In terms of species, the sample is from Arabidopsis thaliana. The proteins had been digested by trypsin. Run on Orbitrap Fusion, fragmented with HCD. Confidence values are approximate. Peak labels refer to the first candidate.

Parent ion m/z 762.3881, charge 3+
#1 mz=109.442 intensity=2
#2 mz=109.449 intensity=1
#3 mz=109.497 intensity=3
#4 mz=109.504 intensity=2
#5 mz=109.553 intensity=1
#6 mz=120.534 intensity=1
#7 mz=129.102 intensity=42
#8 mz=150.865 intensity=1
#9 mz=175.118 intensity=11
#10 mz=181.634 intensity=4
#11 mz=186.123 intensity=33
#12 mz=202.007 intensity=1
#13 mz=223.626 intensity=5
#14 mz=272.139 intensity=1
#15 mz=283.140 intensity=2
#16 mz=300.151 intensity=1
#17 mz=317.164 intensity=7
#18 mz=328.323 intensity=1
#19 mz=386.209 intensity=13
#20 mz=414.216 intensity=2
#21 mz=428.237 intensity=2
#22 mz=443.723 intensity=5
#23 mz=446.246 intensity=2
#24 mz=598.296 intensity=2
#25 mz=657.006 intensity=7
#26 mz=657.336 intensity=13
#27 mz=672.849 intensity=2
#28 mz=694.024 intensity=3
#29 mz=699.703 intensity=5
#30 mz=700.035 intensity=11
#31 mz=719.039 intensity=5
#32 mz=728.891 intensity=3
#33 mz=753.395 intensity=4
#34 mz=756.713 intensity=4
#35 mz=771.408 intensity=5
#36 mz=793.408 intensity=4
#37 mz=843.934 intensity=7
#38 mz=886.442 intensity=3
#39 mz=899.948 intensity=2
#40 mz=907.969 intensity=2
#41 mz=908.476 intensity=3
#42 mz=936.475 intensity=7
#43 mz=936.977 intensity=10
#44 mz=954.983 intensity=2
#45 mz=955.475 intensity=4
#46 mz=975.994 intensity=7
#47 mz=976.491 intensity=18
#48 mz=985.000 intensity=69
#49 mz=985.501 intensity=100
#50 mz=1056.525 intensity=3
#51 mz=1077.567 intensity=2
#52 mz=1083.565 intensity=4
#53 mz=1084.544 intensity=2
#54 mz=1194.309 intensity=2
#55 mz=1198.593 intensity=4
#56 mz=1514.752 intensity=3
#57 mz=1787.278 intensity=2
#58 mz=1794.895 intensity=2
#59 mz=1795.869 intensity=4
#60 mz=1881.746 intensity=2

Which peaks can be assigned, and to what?
- y1, 175.118
- y3^2, 223.626
- y2-18, 272.139
- PGQ internal, 283.140
- b6^2, 300.151
- b3, 317.164
- y6^2, 386.209
- b4, 414.216
- y3-18, 428.237
- y7^2, 443.723
- y3, 446.246
- y17^3, 657.006
- y17^3 iso1, 657.336
- y18^3, 699.703
- y18^3 iso1, 700.035
- y12^2, 728.891
- y6-18, 753.395
- precursor-17^3, 756.713
- y6, 771.408
- y13^2, 793.408
- y14^2, 843.934
- y7, 886.442
- y15^2, 907.969
- y15^2 iso1, 908.476
- y16^2, 936.475
- y16^2 iso1, 936.977
- y17-18^2, 975.994
- y17-17^2, 976.491
- y17^2, 985.000
- y17^2 iso1, 985.501
- y19^2, 1077.567
- b14, 1514.752

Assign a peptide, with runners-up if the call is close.
#1 MGKPGQTEITLKDDLPDRDR (confidence 0.99)